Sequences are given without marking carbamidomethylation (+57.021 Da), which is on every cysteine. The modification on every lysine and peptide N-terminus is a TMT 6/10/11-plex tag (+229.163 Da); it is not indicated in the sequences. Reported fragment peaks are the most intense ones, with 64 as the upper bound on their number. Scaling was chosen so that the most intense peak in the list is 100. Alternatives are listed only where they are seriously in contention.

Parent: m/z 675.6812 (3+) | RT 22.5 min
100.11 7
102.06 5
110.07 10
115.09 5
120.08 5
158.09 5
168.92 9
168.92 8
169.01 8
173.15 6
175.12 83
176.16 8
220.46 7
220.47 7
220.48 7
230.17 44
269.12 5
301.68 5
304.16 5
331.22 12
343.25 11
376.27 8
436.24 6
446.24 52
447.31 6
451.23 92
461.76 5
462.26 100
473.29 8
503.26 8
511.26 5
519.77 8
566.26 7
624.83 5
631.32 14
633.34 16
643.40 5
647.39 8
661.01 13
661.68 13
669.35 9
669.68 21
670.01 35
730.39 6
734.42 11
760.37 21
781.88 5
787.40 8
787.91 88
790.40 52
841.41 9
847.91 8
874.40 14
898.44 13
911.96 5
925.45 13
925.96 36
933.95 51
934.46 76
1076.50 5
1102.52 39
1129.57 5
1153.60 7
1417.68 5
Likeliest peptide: TDGQENIDKDFER
How sure: very high
Formula: C80[13C]8H139N21[15N]2O31; Explained intensity: 68%; Cleavages seen: 12 of 12; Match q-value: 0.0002; Protein: ABC transporter ATP-binding protein (DQK91_13675, A0A6P1ZGS9); Species: Oceanidesulfovibrio marinus
Annotated peaks: y1 175.12, y2 304.16, y3 451.23, y4 566.26, y5^2 462.26, y6^2 519.77, y8^2 633.34, y11^2 790.40, y12^2 847.91, b1 331.22, b2 446.24, b3 503.26, b4 631.32, b5 760.37, b6 874.40, b8 1102.52, b9^2 730.39, b10^2 787.91, b12^2 925.96, y1-NH3 158.09, y6-NH3^2 511.26, y8-NH3^2 624.83, y11-NH3^2 781.88, parent-H2O^3 669.68, parent-NH3^3 670.01, int(DK) 473.29, Imm-E 102.06, Imm-F 120.08, whole tag 230.17

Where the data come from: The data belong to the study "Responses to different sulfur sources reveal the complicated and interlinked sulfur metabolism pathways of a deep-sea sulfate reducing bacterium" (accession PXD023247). Sample source (organism): Oceanidesulfovibrio marinus. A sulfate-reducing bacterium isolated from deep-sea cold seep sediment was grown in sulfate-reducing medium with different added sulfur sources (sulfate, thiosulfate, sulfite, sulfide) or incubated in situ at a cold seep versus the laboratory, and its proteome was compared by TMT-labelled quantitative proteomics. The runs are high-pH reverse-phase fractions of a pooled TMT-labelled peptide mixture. Sample details: run type: fraction series; strain: CS1; material: cells. Cleavage enzyme: trypsin. For these measurements the instrument was Q Exactive Plus and fragmentation was done by HCD.